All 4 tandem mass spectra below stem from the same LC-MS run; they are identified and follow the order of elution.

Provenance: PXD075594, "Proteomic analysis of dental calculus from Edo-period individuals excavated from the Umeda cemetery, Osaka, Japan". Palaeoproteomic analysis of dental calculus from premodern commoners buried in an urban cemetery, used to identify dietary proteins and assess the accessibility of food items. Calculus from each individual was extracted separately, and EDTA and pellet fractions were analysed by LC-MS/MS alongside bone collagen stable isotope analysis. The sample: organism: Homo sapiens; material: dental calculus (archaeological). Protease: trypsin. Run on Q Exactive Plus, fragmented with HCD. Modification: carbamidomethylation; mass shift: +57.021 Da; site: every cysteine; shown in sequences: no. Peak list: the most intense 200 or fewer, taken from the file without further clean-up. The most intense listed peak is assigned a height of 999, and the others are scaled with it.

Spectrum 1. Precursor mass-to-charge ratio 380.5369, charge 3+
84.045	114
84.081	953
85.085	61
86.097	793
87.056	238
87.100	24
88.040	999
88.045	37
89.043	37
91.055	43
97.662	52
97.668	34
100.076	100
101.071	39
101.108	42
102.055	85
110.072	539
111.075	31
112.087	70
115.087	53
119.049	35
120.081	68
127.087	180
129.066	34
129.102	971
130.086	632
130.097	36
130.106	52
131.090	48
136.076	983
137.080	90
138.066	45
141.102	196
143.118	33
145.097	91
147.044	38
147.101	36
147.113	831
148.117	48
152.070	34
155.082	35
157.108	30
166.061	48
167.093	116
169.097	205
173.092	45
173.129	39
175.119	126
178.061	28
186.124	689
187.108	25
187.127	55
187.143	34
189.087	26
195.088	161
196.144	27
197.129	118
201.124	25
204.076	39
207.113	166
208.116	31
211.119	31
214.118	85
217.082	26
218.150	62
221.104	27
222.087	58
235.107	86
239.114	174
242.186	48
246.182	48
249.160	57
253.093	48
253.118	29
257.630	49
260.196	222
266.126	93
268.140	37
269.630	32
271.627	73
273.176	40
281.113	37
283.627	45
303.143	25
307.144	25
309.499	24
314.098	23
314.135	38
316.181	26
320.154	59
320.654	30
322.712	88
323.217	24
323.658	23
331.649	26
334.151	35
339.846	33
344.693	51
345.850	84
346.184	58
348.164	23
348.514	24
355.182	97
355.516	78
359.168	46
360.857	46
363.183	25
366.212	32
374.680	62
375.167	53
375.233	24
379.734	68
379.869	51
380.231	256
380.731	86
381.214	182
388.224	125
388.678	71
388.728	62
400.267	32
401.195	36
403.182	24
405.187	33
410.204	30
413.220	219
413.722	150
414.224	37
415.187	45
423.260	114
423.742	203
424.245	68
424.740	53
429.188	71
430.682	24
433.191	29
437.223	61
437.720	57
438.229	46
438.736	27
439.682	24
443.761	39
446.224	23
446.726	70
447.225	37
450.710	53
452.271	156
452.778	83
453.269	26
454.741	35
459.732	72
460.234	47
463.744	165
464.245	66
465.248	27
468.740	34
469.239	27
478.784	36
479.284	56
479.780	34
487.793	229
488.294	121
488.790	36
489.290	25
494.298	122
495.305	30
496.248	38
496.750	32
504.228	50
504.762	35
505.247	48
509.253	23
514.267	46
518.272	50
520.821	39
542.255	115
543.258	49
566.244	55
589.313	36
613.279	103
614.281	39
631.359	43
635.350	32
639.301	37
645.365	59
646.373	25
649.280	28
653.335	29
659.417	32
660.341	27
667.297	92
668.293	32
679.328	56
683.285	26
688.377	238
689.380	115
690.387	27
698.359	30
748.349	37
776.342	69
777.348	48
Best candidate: NVTHGHAYIK
Match probability: 99%
Elemental formula: C51H78N16O14
Theoretical neutral mass: 1138.5883 Da
Assignments: 136.076 [immonium Y] | 129.102 [y1-H2O] | 84.081 [immonium K-NH3] | 147.113 [y1] | 86.097 [immonium L/I] | 186.124 [a2] | 130.086 [y1-NH3] | 110.072 [immonium H] | 688.377 [y6] | 87.056 [a1] | 260.196 [y2] | 413.220 [y7(2+)] | 239.114 [int. TH] | 207.113 [int. AY-CO] | 463.744 [y8(2+)] | 195.088 [int. HG] | 413.722 [y7(2+) isotope] | 494.298 [y4] | 167.093 [int. HG-CO] | 689.380 [y6 isotope] | 423.260 [y3] | 266.126 [int. GHA] | 137.080 [immonium Y isotope] | 235.107 [int. AY] | 214.118 [b2] | 429.188 [int. GHAY] | 464.245 [y8(2+) isotope] | 85.085 [immonium K-NH3 isotope] | 187.127 [a2 isotope] | 130.106 [y1-H2O isotope] | 344.693 [y6(2+)] | 131.090 [y1-NH3 isotope] | 148.117 [y1 isotope] | 242.186 [y2-H2O] | 631.359 [y5] | 101.108 [immonium K] | 173.129 [int. VT-CO] | 414.224 [y7(2+) 2nd isotope] | 454.741 [y8-H2O(2+)] | 504.762 [y9-NH3(2+)] | 111.075 [immonium H isotope] | 208.116 [int. AY-CO isotope] | 211.119 [int. TH-CO] | 495.305 [y4 isotope] | 433.191 [int. THGH] | 221.104 [int. TH-H2O] | 690.387 [y6 2nd isotope] | 316.181 [y5(2+)] | 201.124 [int. VT] | 309.499 [y8(3+)] | 87.100 [immonium L/I isotope] | 403.182 [int. HGHA] | 323.658 [b6(2+)] | 509.253 [b5]

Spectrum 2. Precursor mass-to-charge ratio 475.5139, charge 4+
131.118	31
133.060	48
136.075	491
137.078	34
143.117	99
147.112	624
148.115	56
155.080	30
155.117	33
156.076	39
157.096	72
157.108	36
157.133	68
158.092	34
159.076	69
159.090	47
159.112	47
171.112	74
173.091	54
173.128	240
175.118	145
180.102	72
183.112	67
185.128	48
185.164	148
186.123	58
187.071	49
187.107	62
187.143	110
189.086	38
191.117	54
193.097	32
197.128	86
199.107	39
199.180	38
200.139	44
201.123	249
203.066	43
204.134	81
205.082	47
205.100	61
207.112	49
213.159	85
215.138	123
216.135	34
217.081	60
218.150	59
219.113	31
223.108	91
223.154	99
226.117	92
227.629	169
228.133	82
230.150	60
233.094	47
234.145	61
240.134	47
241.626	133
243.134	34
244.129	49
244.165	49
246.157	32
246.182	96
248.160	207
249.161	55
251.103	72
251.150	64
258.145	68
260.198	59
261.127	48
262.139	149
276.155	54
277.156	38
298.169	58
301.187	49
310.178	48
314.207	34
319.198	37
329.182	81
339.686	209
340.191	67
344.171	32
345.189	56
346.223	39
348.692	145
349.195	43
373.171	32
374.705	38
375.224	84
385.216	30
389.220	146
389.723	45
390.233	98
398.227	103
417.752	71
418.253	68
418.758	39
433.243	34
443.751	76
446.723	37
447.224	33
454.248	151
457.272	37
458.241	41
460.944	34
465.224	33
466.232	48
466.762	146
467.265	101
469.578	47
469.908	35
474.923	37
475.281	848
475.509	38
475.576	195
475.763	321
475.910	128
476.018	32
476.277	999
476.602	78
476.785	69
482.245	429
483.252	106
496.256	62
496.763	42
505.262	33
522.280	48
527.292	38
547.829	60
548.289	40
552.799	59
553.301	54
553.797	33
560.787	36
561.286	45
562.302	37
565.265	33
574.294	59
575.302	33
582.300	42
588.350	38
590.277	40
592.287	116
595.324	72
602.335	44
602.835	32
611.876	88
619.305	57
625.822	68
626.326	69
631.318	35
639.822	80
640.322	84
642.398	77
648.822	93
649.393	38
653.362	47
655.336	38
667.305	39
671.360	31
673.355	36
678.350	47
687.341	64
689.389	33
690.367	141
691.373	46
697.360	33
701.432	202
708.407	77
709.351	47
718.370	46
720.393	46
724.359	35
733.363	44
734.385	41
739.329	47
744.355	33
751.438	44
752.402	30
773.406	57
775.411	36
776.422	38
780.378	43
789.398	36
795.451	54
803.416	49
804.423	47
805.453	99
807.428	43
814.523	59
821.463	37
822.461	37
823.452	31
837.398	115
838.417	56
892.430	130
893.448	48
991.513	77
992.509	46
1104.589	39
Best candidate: RTSHITVIVGDKSDAATK
Match probability: 99%
Elemental formula: C80H139N25O28
Theoretical neutral mass: 1898.0221 Da
Assignments: 147.112 [y1] | 482.245 [b4] | 339.686 [b6-H2O(2+)] | 248.160 [y2] | 454.248 [a4] | 389.220 [b7-H2O(2+)] | 348.692 [b6(2+)] | 241.626 [b4(2+)] | 892.430 [y9] | 592.287 [y6] | 483.252 [b4 isotope] | 398.227 [b7(2+)] | 390.233 [y4] | 991.513 [y10] | 595.324 [b5] | 340.191 [b6-H2O(2+) isotope] | 187.107 [y4-NH3(2+)] | 496.256 [y10(2+)] | 230.150 [y2-H2O] | 552.799 [y11(2+)] | 574.294 [y6-H2O] | 298.169 [b5(2+)] | 345.189 [b3] | 148.115 [y1 isotope] | 249.161 [y2 isotope] | 795.451 [b7] | 553.301 [y11(2+) isotope] | 244.129 [y5-H2O(2+)] | 301.187 [y3-H2O] | 992.509 [y10 isotope] | 720.393 [y7] | 389.723 [b7-H2O(2+) isotope] | 602.335 [y12(2+)] | 349.195 [b6(2+) isotope] | 1104.589 [y11] | 475.509 [precursor(4+)] | 446.723 [y9(2+)] | 319.198 [y3] | 314.207 [int. ITV] | 447.224 [y9(2+) isotope] | 465.224 [b4-NH3] | 505.262 [y5] | 575.302 [y6-H2O isotope] | 689.389 [b13-NH3(2+)] | 602.835 [y12(2+) isotope]

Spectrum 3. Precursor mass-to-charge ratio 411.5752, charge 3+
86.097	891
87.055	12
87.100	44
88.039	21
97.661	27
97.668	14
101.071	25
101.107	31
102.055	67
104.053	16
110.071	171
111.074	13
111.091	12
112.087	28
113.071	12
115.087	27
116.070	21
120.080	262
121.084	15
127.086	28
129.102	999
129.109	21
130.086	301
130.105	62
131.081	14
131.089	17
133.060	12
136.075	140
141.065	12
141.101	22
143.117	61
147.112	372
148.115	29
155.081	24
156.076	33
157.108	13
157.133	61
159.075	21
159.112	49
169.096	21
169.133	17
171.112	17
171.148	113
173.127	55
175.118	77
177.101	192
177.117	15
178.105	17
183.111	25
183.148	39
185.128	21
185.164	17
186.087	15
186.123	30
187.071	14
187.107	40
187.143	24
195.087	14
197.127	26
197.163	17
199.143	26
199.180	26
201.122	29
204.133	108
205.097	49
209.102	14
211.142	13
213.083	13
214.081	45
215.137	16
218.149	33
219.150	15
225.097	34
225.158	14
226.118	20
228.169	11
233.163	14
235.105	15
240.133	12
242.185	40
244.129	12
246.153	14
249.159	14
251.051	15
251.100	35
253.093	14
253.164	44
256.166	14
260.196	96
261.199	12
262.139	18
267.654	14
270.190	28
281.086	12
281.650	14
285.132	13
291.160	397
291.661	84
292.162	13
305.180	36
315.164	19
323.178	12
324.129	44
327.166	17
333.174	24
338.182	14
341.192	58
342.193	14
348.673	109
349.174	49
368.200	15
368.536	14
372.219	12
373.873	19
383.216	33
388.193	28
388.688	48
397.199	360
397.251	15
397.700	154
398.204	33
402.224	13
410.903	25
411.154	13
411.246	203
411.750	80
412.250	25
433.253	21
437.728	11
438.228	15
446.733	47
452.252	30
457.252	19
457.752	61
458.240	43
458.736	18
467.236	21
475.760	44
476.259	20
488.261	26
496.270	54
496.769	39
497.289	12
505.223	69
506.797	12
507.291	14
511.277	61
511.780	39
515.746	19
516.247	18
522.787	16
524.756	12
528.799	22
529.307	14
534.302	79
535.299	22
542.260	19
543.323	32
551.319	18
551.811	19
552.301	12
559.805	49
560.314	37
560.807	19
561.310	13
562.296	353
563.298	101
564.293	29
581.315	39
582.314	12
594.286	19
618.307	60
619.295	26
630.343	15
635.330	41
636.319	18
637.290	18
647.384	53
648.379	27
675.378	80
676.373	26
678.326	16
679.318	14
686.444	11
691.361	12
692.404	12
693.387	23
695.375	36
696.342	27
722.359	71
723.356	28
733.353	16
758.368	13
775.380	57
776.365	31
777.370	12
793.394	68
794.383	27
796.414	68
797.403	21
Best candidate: LKVVPDSRYR
Match probability: 99%
Elemental formula: C55H93N17O15
Theoretical neutral mass: 1231.7037 Da
Assignments: 86.097 [immonium L/I] | 291.160 [y4(2+)] | 397.199 [y6(2+)] | 397.700 [y6(2+) isotope] | 136.075 [immonium Y] | 348.673 [y5(2+)] | 563.298 [y4-H2O] | 291.661 [y4(2+) isotope] | 175.118 [y1] | 793.394 [y6] | 775.380 [y6-H2O] | 496.270 [y8(2+)] | 349.174 [y5(2+) isotope] | 388.688 [y6-NH3(2+)] | 446.733 [y7(2+)] | 87.100 [immonium L/I isotope] | 242.185 [b2] | 581.315 [y4] | 496.769 [y8(2+) isotope] | 560.314 [y9(2+)] | 398.204 [y6(2+) 2nd isotope] | 101.107 [immonium K] | 776.365 [y6-NH3] | 564.293 [y4-NH3] | 112.087 [immonium R-NH3] | 388.193 [y6-H2O(2+)] | 696.342 [y5] | 88.039 [immonium D] | 678.326 [y5-H2O] | 679.318 [y5-NH3] | 225.158 [b2-NH3] | 338.182 [y2] | 157.108 [y1-H2O] | 292.162 [y4(2+) 2nd isotope] | 777.370 [y6-NH3 isotope] | 582.314 [y4 isotope] | 437.728 [y7-H2O(2+)]

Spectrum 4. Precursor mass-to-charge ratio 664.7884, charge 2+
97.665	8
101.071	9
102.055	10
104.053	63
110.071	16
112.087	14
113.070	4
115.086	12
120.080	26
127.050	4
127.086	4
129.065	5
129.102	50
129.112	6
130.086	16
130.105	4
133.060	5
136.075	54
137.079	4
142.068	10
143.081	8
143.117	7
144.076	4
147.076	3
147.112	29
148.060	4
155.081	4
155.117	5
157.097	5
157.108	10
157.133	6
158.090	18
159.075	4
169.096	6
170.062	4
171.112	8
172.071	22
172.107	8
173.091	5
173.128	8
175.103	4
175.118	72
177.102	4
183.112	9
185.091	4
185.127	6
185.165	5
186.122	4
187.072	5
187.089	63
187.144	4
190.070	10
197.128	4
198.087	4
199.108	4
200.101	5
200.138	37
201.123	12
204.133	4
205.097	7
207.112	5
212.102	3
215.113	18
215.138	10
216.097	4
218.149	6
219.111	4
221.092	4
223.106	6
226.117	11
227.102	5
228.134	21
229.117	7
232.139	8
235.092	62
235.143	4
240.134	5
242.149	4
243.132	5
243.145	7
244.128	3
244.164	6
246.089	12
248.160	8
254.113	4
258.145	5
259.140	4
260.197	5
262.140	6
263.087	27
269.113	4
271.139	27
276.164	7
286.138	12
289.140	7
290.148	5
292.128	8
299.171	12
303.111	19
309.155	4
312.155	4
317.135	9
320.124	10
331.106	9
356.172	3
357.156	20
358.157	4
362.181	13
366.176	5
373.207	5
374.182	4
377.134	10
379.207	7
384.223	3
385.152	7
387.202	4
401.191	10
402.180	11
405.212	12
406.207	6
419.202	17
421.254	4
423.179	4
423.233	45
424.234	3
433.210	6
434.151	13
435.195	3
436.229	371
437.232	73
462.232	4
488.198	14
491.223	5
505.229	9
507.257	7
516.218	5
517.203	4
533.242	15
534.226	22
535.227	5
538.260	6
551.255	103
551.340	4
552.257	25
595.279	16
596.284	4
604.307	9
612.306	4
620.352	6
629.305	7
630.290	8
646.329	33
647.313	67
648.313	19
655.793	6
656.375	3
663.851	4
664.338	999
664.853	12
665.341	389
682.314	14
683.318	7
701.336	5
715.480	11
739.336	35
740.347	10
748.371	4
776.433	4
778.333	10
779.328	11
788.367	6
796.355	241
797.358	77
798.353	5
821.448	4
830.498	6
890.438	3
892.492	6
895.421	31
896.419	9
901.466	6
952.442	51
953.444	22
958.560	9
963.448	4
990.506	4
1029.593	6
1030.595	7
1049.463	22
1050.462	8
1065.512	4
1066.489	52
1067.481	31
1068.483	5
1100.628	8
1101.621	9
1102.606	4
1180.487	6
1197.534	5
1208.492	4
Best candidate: MMNGVGGSGDFTR
Match probability: 99%
Elemental formula: C53H85N17O19S2
Theoretical neutral mass: 1327.5649 Da
Assignments: 796.355 [y8] | 797.358 [y8 isotope] | 175.118 [y1] | 104.053 [immonium M] | 235.092 [a2] | 1066.489 [y11] | 952.442 [y10] | 423.233 [y3] | 739.336 [y7] | 895.421 [y9] | 271.139 [int. NGV] | 263.087 [b2] | 120.080 [immonium F] | 953.444 [y10 isotope] | 1049.463 [y11-NH3] | 303.111 [int. MNG] | 158.090 [y1-NH3] | 595.279 [y5] | 112.087 [immonium R-NH3] | 682.314 [y6] | 434.151 [b4] | 402.180 [int. MNGV] | 779.328 [y8-NH3] | 377.134 [b3] | 320.124 [int. GDF] | 778.333 [y8-H2O] | 157.108 [y1-H2O] | 896.419 [y9 isotope] | 1050.462 [y11-NH3 isotope] | 683.318 [y6 isotope] | 276.164 [y2] | 538.260 [y4] | 129.112 [immonium R] | 406.207 [y3-NH3] | 1180.487 [y12-NH3] | 1197.534 [y12] | 596.284 [y5 isotope] | 259.140 [y2-NH3] | 424.234 [y3 isotope]